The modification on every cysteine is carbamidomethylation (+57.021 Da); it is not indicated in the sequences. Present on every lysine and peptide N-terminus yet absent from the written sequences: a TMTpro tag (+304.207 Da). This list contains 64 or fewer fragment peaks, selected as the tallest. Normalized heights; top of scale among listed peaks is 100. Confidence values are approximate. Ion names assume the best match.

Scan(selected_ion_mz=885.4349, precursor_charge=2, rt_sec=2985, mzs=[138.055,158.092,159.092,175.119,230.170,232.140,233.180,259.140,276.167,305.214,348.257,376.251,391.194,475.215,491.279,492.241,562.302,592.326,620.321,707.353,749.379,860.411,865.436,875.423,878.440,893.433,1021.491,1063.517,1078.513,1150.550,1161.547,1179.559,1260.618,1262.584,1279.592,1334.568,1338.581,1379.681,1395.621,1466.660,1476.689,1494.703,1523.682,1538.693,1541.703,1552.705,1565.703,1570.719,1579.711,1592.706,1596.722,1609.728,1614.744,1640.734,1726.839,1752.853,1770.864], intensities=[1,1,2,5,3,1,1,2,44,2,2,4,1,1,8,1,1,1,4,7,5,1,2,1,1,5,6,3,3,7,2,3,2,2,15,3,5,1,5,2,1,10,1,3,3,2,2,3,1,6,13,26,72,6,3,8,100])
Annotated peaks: 175.119 y1, 276.167 y2, 391.194 y3, 492.241 y4, 749.379 y7, 1063.517 y9, 1150.550 y10, 1279.592 y11, 376.251 b1, 491.279 b2, 620.321 b3, 707.353 b4, 893.433 b5, 1021.491 b6, 1078.513 b7, 1179.559 b8, 1379.681 b10, 1494.703 b11, 158.092 y1-NH3, 259.140 y2-NH3, 475.215 y4-NH3, 860.411 y8-NH3, 875.423 b5-H2O, 1161.547 b8-H2O, 1260.618 b9-H2O, 1476.689 b11-H2O, 348.257 a1, 592.326 a3, 865.436 a5, 159.092 Imm-W, 305.214 whole tag
Assignment: ADESWQGTVTDTR
Estimated probability: 0.99
Mods: only the fixed ones; Formula: C68[13C]7H117N19[15N]2O28; Monoisotopic mass: 1768.8552 Da; Share of listed intensity explained: 36%; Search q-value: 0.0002; Taxon: Rattus norvegicus; Residues the ladder does not order: none

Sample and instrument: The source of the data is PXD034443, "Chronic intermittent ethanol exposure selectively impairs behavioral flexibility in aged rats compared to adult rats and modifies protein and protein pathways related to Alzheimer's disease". The origin of the sample is Rattus norvegicus. Proteins were subjected to digestion with trypsin. The mass spectrometer used for acquisition was Q Exactive HF.